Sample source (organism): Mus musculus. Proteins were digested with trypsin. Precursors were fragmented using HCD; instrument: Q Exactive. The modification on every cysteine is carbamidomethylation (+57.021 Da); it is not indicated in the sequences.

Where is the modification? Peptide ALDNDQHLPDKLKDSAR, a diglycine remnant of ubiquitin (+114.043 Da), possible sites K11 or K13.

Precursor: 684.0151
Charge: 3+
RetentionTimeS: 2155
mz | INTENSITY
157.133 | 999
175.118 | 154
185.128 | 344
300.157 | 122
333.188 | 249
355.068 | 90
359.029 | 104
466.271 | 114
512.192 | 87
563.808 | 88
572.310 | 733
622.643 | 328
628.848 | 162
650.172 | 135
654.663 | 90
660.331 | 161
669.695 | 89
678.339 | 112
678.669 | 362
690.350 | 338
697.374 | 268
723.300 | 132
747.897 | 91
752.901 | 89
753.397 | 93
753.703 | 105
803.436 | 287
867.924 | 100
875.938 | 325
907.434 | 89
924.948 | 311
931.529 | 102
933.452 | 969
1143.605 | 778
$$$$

Fits K13, not K11: y_5 at 690.350 and y_6 at 803.436. The modification lies on K13, hence ALDNDQHLPDKLK[GG]DSAR.

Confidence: almost certain
Assignments:
m/z 157.13: a_2
m/z 933.45: y_15++
m/z 1143.61: y_9
m/z 572.31: y_9++
m/z 185.13: b_2
m/z 690.35: y_5
m/z 622.64: y_15+++
m/z 875.94: y_14++
m/z 924.95: y_15-NH3++
m/z 803.44: y_6
m/z 697.37: y_11++
m/z 333.19: y_3
m/z 628.85: y_10++
m/z 660.33: y_16+++
m/z 175.12: y_1
m/z 300.16: b_3
m/z 466.27: y_7++
m/z 678.34: parent-NH3+++
m/z 931.53: y_7
m/z 753.40: y_12-NH3++ iso1
m/z 752.90: y_12-NH3++
m/z 907.43: b_8
m/z 512.19: b_5-NH3